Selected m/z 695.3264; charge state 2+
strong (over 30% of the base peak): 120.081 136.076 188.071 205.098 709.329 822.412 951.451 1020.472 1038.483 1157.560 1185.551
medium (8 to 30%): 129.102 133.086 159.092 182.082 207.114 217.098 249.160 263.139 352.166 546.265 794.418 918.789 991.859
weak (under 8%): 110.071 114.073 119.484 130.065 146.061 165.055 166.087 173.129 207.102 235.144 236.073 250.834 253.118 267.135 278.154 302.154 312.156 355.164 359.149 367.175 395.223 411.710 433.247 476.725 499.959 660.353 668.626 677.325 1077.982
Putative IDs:
#1 RSSSQYIESFW, 0.99
Elemental formula: C63H88N16O20
Calculated mass: 1388.6361 Da
Mass error: +1.6 ppm
Matched intensity: 64%
Bonds covered: 6 of 10
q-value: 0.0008
Source protein: Torsin-1A-interacting protein 1 (TOR1AIP1, Q5JTV8)
Protein positions: 251-261
Organism: Homo sapiens
Observed mass: 1388.638 Da
Assigned peaks:
120.081: Imm-F
136.076: Imm-Y
159.092: Imm-W
205.098: y1
352.166: y2
355.164: b6++
411.710: b7++
546.265: b5
709.329: b6
794.418: a7
822.412: b7
951.451: b8
1020.472: b9-H2O
1038.483: b9
1157.560: a10
1185.551: b10

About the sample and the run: Species of origin: Homo sapiens. Sample details: material: primary tumor tissue (colon); clinical group: colorectal adenocarcinoma; extract: HLA class I peptides (W6/32 immunoprecipitation). The experiment did not involve protease digestion of the sample. The instrument used was Orbitrap Ascend.